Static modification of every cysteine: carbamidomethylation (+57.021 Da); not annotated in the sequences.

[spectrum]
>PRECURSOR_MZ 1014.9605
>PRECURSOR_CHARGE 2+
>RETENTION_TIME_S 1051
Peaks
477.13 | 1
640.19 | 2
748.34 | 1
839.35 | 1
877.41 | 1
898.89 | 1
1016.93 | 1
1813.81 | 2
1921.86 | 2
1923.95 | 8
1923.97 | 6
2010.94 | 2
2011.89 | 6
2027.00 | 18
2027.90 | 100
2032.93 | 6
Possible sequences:
1. TNHEEEVNSLQCQLGDR (prob. 60%)
Fragment matches:
y6+ 748.34
y15+ 1813.81
b7+ 839.35
y15-NH3++ 898.89

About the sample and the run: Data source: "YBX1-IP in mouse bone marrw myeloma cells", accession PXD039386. This one is from Mus musculus. Recorded for this sample: material: bone marrow myeloma cells; treatment: immunoprecipitation with anti-YBX1 antibody; extract: YBX1 immunoprecipitate, in-gel trypsin digest. The digestion used trypsin. Fragmentation by CID; spectra measured on Q Exactive HF.